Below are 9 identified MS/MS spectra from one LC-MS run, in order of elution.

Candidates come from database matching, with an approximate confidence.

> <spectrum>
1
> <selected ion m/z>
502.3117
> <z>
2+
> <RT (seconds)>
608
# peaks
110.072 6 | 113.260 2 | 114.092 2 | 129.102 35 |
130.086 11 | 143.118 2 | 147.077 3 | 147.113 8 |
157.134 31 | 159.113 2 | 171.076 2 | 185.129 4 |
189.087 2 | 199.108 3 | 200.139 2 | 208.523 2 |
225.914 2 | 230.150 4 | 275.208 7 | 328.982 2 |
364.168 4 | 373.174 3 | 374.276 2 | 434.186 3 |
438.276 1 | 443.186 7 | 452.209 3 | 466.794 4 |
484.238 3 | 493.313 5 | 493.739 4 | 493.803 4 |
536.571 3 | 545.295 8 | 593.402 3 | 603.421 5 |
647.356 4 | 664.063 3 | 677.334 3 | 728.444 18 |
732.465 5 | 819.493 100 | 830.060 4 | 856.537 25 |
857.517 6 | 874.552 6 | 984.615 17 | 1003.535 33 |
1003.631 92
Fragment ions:
147.113  y1
275.208  y2
374.276  y3
603.421  y5
732.465  y6
819.493  y7
466.794  y8^2+
185.129  b2
857.517  b8
129.102  y1-18
130.086  y1-17
484.238  b5-18
157.134  a2
493.313  precursor-18^2+
493.803  precursor-17^2+
Hits:
1. AISETKVKK, firm, 99%
Chemical formula: C44H82N12O14
Bond coverage: 7 of 8

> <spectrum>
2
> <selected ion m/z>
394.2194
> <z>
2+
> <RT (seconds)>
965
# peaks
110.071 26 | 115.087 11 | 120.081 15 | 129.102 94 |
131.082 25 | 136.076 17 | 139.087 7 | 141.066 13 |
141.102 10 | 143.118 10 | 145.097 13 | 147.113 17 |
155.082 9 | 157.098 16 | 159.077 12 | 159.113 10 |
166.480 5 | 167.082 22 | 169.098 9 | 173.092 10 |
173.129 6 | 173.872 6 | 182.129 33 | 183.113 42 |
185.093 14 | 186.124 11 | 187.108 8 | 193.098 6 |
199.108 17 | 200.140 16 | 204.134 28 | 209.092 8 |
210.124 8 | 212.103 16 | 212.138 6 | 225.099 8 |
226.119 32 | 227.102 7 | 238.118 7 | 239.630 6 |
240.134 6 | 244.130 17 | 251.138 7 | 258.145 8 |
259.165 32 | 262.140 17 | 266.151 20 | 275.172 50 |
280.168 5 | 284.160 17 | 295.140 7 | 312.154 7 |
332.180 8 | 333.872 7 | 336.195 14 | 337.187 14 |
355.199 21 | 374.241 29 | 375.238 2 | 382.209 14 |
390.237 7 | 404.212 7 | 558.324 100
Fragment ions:
147.113  y1
204.134  y2
275.172  y3
374.241  y4
558.324  y6
159.077  b2
129.102  y1-18
186.124  y2-18
187.108  y2-17
258.145  y3-17
141.066  b2-18
212.103  b3-18
131.082  a2
266.151  internal-PSV-18
284.160  internal-PSV
355.199  internal-APSV
Hits:
1. ASAPSVAGK, firm, 99%
Chemical formula: C33H58N10O12
Bond coverage: 6 of 8

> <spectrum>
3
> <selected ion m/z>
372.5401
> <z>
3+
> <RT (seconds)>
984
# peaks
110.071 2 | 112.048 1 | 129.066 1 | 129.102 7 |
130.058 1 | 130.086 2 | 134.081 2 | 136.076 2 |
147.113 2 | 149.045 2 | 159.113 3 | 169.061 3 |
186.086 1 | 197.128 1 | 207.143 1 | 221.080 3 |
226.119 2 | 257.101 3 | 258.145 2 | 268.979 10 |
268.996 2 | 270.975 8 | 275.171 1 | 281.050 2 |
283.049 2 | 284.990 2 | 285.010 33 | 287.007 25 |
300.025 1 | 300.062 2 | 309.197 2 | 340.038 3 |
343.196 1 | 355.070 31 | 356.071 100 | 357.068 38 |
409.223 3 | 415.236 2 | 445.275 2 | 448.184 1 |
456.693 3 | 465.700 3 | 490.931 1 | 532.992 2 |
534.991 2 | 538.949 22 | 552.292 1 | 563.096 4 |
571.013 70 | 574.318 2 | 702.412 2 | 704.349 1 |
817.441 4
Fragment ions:
147.113  y1
275.171  y2
445.275  y4
574.318  y5
702.412  y6
817.441  y7
409.223  y7^2+
186.086  b2
129.102  y1-18
130.086  y1-17
258.145  y2-17
343.196  y6-17^2+
169.061  b2-17
Hits:
1. GQIDKEAVQK, good, 90%
Chemical formula: C47H82N14O17
Bond coverage: 7 of 9

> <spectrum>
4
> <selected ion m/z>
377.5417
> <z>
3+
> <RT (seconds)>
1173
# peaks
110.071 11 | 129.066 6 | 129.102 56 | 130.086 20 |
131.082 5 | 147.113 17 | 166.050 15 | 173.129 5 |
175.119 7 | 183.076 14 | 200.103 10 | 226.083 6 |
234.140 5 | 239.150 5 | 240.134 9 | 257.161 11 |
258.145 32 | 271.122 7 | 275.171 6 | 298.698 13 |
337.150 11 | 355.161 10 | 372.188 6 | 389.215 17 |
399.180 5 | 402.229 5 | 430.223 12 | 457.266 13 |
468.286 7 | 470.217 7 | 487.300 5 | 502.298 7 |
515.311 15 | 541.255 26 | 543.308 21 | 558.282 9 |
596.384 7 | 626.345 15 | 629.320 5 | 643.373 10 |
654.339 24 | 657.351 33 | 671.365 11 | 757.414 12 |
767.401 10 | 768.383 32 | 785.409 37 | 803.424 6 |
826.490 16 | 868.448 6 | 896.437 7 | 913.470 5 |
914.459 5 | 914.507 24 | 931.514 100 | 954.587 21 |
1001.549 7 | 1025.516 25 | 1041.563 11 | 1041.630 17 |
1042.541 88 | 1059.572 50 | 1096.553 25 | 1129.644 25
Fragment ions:
147.113  y1
275.171  y2
389.215  y3
502.298  y4
931.514  y8
1059.572  y9
200.103  b2
558.282  b5
629.320  b6
129.102  y1-18
130.086  y1-17
257.161  y2-18
258.145  y2-17
372.188  y3-17
1042.541  y9-17
183.076  b2-17
470.217  b4-17
541.255  b5-17
430.223  internal-MRAA
Hits:
1. AQMRAAINQK, firm, 99%
Chemical formula: C46H83N17O14S
Bond coverage: 7 of 9

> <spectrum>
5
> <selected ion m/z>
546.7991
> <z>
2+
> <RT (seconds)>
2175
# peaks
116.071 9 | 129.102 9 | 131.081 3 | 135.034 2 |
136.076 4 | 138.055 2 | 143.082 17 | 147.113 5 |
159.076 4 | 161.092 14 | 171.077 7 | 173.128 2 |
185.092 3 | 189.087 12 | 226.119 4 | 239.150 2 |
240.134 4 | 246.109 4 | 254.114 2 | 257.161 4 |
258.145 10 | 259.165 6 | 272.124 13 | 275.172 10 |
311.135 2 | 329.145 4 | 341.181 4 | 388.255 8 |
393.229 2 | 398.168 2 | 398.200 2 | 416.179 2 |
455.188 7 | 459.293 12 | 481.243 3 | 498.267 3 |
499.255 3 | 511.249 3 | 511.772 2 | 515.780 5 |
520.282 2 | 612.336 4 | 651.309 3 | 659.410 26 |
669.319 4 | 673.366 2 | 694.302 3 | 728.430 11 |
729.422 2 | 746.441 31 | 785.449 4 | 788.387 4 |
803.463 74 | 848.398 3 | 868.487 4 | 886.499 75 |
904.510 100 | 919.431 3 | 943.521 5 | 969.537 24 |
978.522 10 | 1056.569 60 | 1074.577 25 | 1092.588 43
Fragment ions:
147.113  y1
275.172  y2
388.255  y3
459.293  y4
659.410  y6
746.441  y7
803.463  y8
904.510  y9
189.087  b2
129.102  y1-18
257.161  y2-18
258.145  y2-17
728.430  y7-18
729.422  y7-17
785.449  y8-18
393.229  y8-18^2+
886.499  y9-18
171.077  b2-18
272.124  b3-18
329.145  b4-18
416.179  b5-18
161.092  a2
1092.588  precursor
131.081  internal-TG-28
159.076  internal-TG
246.109  internal-TGS
Hits:
1. STTGSLSAIQK, firm, 99%
Chemical formula: C45H81N13O18
Bond coverage: 8 of 10

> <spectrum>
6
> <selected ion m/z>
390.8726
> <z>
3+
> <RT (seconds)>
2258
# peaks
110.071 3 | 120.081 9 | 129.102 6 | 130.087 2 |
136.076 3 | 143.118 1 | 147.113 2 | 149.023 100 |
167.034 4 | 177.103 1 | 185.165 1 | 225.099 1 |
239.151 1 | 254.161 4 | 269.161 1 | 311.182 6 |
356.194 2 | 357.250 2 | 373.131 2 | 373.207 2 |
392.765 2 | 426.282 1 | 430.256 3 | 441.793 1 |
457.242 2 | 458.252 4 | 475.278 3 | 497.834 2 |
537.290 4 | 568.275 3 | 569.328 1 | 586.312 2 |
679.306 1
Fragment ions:
269.161  y2
356.194  y3
457.242  y4
254.161  b2
311.182  b3
458.252  b4
586.312  b5
568.275  y5-17
430.256  a4
110.071  imm(H)
120.081  imm(F)
Hits:
1. RPGFQQTSHL, firm, 99%
Chemical formula: C51H79N17O15
Bond coverage: 7 of 9

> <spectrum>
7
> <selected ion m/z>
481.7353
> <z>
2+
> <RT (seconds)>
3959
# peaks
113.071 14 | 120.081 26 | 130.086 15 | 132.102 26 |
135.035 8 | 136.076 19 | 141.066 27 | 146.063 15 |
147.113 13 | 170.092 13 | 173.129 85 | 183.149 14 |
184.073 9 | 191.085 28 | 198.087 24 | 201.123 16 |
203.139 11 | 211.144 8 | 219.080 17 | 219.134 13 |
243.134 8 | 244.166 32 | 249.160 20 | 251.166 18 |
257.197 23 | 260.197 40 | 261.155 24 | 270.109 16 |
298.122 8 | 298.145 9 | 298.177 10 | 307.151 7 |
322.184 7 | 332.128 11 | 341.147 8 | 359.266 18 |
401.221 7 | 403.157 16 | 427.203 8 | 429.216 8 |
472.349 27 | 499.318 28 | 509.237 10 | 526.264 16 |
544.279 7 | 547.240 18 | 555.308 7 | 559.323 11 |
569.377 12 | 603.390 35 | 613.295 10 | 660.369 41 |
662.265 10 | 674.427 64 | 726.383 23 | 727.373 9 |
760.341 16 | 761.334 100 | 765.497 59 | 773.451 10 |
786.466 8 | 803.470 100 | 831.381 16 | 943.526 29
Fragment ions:
132.102  y1
219.134  y2
219.080  b2
429.216  b4
201.123  y2-18
726.383  y7-18
298.122  b3-18
191.085  a2
401.221  a4
Hits:
1. MSPLSNNSL, good, 90%
Chemical formula: C39H67N11O15S
Bond coverage: 4 of 8

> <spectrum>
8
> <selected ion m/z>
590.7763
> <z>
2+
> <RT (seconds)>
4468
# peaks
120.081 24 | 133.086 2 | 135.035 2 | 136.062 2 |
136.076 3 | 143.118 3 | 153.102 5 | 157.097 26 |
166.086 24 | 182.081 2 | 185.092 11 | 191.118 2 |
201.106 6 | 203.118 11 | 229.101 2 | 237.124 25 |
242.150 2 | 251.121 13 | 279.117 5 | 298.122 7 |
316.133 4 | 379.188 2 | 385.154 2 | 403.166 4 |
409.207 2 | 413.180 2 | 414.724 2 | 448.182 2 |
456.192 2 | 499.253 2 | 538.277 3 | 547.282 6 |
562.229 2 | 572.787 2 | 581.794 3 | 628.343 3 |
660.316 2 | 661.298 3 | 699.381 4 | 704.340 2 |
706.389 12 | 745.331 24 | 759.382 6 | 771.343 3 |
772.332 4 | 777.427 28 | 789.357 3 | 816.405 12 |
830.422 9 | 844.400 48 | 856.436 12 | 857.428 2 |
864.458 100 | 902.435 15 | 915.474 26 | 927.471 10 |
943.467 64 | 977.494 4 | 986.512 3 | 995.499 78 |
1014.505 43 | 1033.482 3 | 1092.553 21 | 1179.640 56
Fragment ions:
182.081  y1
448.182  y3
562.229  y4
661.298  y5
789.357  y6
902.435  y7
1033.482  y8
279.117  b2
771.343  y6-18
772.332  y6-17
251.121  a2
120.081  imm(F)
136.076  imm(Y)
Hits:
1. FMIQVNHEY, good, 90%
Chemical formula: C54H77N13O15S
Bond coverage: 7 of 8
Probably mixed in: SPMSADRVVAF, charge 2, m/z 590.30; its peaks: y1 166.086, b2 185.092, y2 237.124, b3 316.133, b4 403.166, y6 706.389, b7 745.331, y7 777.427, b8 844.400, y8 864.458, b9 943.467, y9 995.499, b10 1014.505, y10 1092.553

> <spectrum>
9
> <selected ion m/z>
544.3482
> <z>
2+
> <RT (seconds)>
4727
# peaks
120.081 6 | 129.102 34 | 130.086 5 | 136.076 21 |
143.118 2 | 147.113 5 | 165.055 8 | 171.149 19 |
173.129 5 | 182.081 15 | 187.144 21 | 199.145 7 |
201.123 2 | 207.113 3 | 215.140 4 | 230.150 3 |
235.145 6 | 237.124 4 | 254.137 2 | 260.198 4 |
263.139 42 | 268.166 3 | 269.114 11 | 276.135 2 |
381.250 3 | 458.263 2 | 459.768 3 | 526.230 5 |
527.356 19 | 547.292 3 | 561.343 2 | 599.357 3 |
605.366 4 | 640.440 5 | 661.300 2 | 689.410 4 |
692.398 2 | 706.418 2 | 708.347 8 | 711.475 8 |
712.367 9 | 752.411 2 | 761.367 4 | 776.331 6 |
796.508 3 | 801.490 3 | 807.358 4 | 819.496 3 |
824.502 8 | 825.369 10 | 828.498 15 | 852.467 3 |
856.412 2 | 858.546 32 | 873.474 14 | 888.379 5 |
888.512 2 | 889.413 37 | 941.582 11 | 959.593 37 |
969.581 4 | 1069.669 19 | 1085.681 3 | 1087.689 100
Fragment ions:
147.113  y1
260.198  y2
527.356  y5
640.440  y6
711.475  y7
858.546  y8
959.593  y9
230.150  b2
561.343  b5
828.498  b8
941.582  b9
129.102  y1-18
130.086  y1-17
1087.689  precursor
268.166  internal-LPG
381.250  internal-LPGI
120.081  imm(F)
Hits:
1. KTFALPGIIK, firm, 99%
Chemical formula: C53H90N12O12
Bond coverage: 7 of 9

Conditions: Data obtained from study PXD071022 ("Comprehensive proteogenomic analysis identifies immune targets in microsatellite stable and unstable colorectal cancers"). Biological source: Homo sapiens. HLA class I immunopeptidomics of primary colorectal tumours was combined with matched RNA-seq. The aim was to find tumour-associated and aberrantly expressed tumour-specific antigens, and to test whether microsatellite-stable tumours are antigen poor compared with microsatellite-unstable ones. Each tumour gave one immunoprecipitation, injected twice. Sample conditions: material: primary tumor tissue (colon); clinical group: colorectal adenocarcinoma; extract: HLA class I peptides (W6/32 immunoprecipitation). Prep note: protease digestion skipped. MS used: Orbitrap Ascend.